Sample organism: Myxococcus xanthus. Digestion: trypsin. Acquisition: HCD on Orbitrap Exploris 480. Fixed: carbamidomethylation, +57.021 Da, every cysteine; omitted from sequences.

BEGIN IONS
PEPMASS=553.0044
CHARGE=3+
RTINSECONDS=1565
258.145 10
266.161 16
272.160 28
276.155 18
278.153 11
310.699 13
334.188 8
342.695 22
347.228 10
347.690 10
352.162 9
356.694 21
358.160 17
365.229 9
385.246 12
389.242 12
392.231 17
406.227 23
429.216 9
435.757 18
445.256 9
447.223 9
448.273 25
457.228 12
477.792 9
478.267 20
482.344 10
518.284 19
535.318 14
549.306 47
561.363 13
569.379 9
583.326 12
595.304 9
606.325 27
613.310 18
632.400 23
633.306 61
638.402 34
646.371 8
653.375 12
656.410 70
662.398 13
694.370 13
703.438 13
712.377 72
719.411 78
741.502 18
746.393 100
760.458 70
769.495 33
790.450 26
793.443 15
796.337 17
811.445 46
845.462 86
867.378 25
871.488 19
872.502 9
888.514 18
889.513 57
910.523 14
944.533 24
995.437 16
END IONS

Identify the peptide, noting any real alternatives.
1. RVLLSSLQGAAITTVK (99%)

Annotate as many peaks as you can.
y_3	347.228
b_7^2+	385.246
y_9-18^2+	435.757
y_4	448.273
b_9^2+	477.792
b_4	482.344
y_5	561.363
b_5	569.379
y_6	632.400
b_6-18	638.402
b_6	656.410
y_7	703.438
a_7	741.502
y_8	760.458
b_7	769.495
y_9-17	871.488
y_9	888.514
Probably mixed in: KHPYSVVVLDEIEK (3+), giving b_2 266.161, y_2 276.155, y_3 389.242, y_4 518.284, b_5 613.310, y_5 633.306, b_6 712.377, y_6 746.393, b_7 811.445, y_7 845.462, y_8 944.533